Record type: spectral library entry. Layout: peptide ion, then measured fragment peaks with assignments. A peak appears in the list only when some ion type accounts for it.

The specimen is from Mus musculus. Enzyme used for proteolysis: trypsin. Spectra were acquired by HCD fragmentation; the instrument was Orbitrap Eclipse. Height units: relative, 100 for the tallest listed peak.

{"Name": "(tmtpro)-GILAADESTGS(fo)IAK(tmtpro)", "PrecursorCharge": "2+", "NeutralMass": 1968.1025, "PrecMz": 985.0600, "msms": [[245.0767,3,"int. DE"],[258.1079,3,"int. AAD"],[305.2145,29,"intact tag"],[316.1149,4,"int. ADE"],[362.2359,72,"b(1)+"],[447.3250,43,"a(2)+"],[451.3200,80,"y(1)+"],[475.3200,97,"b(2)+"],[522.3571,59,"y(2)+"],[560.4099,11,"a(3)+"],[588.4042,100,"b(3)+"],[631.4472,8,"a(4)+"],[635.4418,14,"y(3)+"],[659.4414,84,"b(4)+"],[730.4789,42,"b(5)+"],[732.4559,7,"y(4)-H2O+"],[750.4683,11,"y(4)+"],[807.4903,38,"y(5)+"],[845.5052,85,"b(6)+"],[908.5380,25,"y(6)+"],[946.5527,6,"a(7)+"],[974.5483,41,"b(7)+"],[976.0546,13,"precursor-H2O++"],[995.5695,36,"y(7)+"],[1033.5857,5,"a(8)+"],[1043.5693,4,"b(8)-H2O+"],[1061.5793,20,"b(8)+"],[1106.6021,12,"y(8)-H2O+"],[1124.6117,41,"y(8)+"],[1134.6364,5,"a(9)+"],[1144.6180,10,"b(9)-H2O+"],[1162.6302,11,"b(9)+"],[1201.6371,4,"b(10)-H2O+"],[1219.6497,14,"b(10)+"],[1239.6383,33,"y(9)+"],[1310.6775,36,"y(10)+"],[1334.6759,19,"b(11)+"],[1363.7064,3,"y(11)-H2O+"],[1381.7129,35,"y(11)+"],[1419.7618,11,"a(12)+"],[1447.7592,14,"b(12)+"],[1490.8041,4,"a(13)+"],[1494.7966,26,"y(12)+"],[1518.7976,28,"b(13)+"],[1607.8820,4,"y(13)+"]]}
Match confidence: 90%

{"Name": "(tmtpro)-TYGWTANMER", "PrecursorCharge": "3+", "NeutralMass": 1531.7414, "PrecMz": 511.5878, "msms": [[136.0759,41,"immonium Y"],[145.0974,10,"int. TA-CO"],[158.0925,6,"y(1)-NH3+"],[159.0918,78,"immonium W"],[173.0924,3,"int. TA"],[175.1192,26,"y(1)+"],[186.0873,4,"int. AN"],[216.1138,4,"int. GW-CO"],[244.1080,4,"int. GW"],[287.1355,8,"y(2)-NH3+"],[304.1617,7,"y(2)+"],[305.2147,15,"intact tag"],[378.2673,6,"a(1)+"],[406.2623,42,"b(1)+"],[418.1753,8,"y(3)-NH3+"],[435.2021,14,"y(3)+"],[532.2184,14,"y(4)-NH3+"],[541.3301,8,"a(2)+"],[549.2452,52,"y(4)+"],[551.3159,7,"b(2)-H2O+"],[569.3254,33,"b(2)+"],[598.3522,4,"a(3)+"],[603.2553,7,"y(5)-NH3+"],[620.2820,71,"y(5)+"],[626.3467,100,"b(3)+"],[703.3162,4,"y(6)-H2O+"],[704.3029,5,"y(6)-NH3+"],[721.3295,79,"y(6)+"],[784.4271,22,"a(4)+"],[812.4262,17,"b(4)+"],[895.4631,6,"b(5)-H2O+"],[907.4080,5,"y(7)+"],[913.4743,3,"b(5)+"],[964.4287,7,"y(8)+"],[984.5203,6,"b(6)+"]]}
Match confidence: 99%

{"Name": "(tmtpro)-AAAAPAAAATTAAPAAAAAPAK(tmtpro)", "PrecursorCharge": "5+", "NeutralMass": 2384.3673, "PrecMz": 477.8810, "msms": [[214.1190,8,"int. AAA"],[240.1344,49,"int. AAP"],[285.1562,7,"int. AAAA"],[305.2147,35,"intact tag"],[310.2089,41,"y(3)++"],[311.1717,38,"int. AAAP"],[376.2518,14,"b(1)+"],[382.2087,32,"int. PAAAA"],[447.2888,42,"b(2)+"],[451.3202,63,"y(1)+"],[453.2458,25,"int. PAAAAA"],[483.2563,9,"int. PAAAAT"],[490.3316,9,"a(3)+"],[518.3259,83,"b(3)+"],[522.3572,56,"y(2)+"],[561.3679,11,"a(4)+"],[589.3631,100,"b(4)+"],[619.4101,84,"y(3)+"],[690.4476,16,"y(4)+"],[757.4533,10,"b(6)+"],[761.4846,7,"y(5)+"],[828.4891,10,"b(7)+"],[899.5251,7,"b(8)+"]]}
Match confidence: 99%

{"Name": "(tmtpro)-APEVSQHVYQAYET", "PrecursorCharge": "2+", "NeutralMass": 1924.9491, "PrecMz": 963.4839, "msms": [[110.0714,74,"immonium H"],[136.0759,9,"immonium Y"],[207.1130,4,"int. AY-CO"],[209.1397,6,"int. HV-CO"],[216.0980,3,"int. SQ"],[227.1027,3,"int. PE"],[231.0980,6,"y(2)-H2O+"],[235.1080,4,"int. AY"],[237.1347,9,"int. HV"],[275.1028,3,"int. YE-H2O"],[292.1295,12,"int. YQ"],[293.1135,5,"int. YE"],[305.2148,9,"intact tag"],[326.1713,4,"int. PEV"],[348.2569,12,"a(1)+"],[353.1574,4,"int. SQH"],[363.1667,15,"int. YQA"],[376.2518,56,"b(1)+"],[391.1980,5,"int. VYQ"],[452.2256,7,"int. VSQH"],[518.2811,4,"b(7)-H2O++"],[527.2866,93,"b(7)++"],[527.7880,98,"b(7)++ iso1"],[528.2572,4,"int. QHVY"],[541.2622,4,"int. PEVSQ"],[568.3123,3,"b(8)-NH3++"],[576.8211,46,"b(8)++"],[577.3224,56,"b(8)++ iso1"],[602.3476,45,"b(3)+"],[658.3530,16,"b(9)++"],[673.4211,5,"a(4)+"],[678.3214,9,"int. PEVSQH"],[701.4162,34,"b(4)+"],[722.3821,15,"b(10)++"],[749.3939,4,"b(11)-NH3++"],[757.9016,8,"b(11)++"],[770.4377,9,"b(5)-H2O+"],[788.4482,23,"b(5)+"],[888.5111,10,"a(6)+"],[898.4960,22,"b(6)-H2O+"],[916.5069,100,"b(6)+"],[1025.5708,7,"a(7)+"],[1026.5758,8,"a(7)+ iso1"],[1053.5660,19,"b(7)+"],[1124.6390,3,"a(8)+"],[1152.6359,5,"b(8)+"]]}
Match confidence: 99%

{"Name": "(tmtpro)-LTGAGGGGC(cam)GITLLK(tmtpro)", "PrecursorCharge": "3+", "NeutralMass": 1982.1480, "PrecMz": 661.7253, "msms": [[115.0504,3,"int. GG"],[143.1180,7,"int. GI-CO"],[171.1131,2,"int. GI"],[172.0719,3,"int. GGG"],[187.1441,14,"int. IT-CO"],[190.0645,2,"int. GC(cam)-CO"],[197.1284,3,"int. IT-H2O"],[215.1393,9,"int. IT"],[218.0596,6,"int. GC(cam)"],[229.0935,2,"int. GGGG"],[254.1500,9,"int. GIT-H2O"],[272.1607,6,"int. GIT"],[275.0813,2,"int. GGC(cam)"],[305.2147,10,"intact tag"],[332.1027,2,"int. GGGC(cam)"],[390.3039,5,"a(1)+"],[418.2989,25,"b(1)+"],[451.3203,100,"y(1)+"],[501.3360,2,"b(2)-H2O+"],[519.3466,13,"b(2)+"],[558.3577,2,"b(3)-H2O+"],[564.4047,97,"y(2)+"],[576.3683,20,"b(3)+"],[619.4108,7,"a(4)+"],[647.4056,36,"b(4)+"],[677.4888,26,"y(3)+"],[704.4272,25,"b(5)+"],[760.5276,2,"y(4)-H2O+"],[761.4486,26,"b(6)+"],[778.5366,46,"y(4)+"],[818.4705,21,"b(7)+"],[875.4913,32,"b(8)+"],[891.6217,2,"y(5)+"],[948.6418,3,"y(6)+"],[1007.5266,7,"a(9)+"],[1035.5223,22,"b(9)+"],[1064.5477,3,"a(10)+"],[1092.5438,38,"b(10)+"],[1177.6343,2,"a(11)+"],[1178.6378,3,"a(11)+ iso1"],[1205.6278,4,"b(11)+"],[1288.6649,6,"b(12)-H2O+"],[1289.6683,7,"b(12)-H2O+ iso1"],[1306.6763,2,"b(12)+"]]}
Match confidence: 99%

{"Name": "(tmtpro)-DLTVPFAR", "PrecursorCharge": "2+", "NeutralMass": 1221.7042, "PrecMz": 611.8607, "msms": [[112.0872,2,"immonium R-NH3"],[120.0809,2,"immonium F"],[157.1086,1,"y(1)-H2O+"],[158.0925,4,"y(1)-NH3+"],[175.1191,33,"y(1)+"],[197.1281,2,"int. VP"],[217.1338,10,"int. PF-CO"],[229.1297,7,"y(2)-NH3+"],[245.1287,11,"int. PF"],[246.1562,3,"y(2)+"],[305.2147,3,"intact tag"],[316.1659,8,"int. PFA"],[376.1978,3,"y(3)-NH3+"],[420.2416,23,"b(1)+"],[473.2509,35,"y(4)-NH3+"],[490.2775,24,"y(4)+"],[505.3297,2,"a(2)+"],[533.3255,10,"b(2)+"],[572.3180,3,"y(5)-NH3+"],[589.3461,8,"y(5)+"],[602.8544,5,"precursor-H2O++"],[606.3782,2,"a(3)+"],[616.3630,11,"b(3)-H2O+"],[634.3737,34,"b(3)+"],[690.3940,8,"y(6)+"],[705.4470,7,"a(4)+"],[715.4310,9,"b(4)-H2O+"],[733.4421,49,"b(4)+"],[785.4697,2,"y(7)-H2O+"],[803.4778,100,"y(7)+"],[949.5682,3,"a(6)+"],[977.5637,5,"b(6)+"]]}
Match confidence: 99%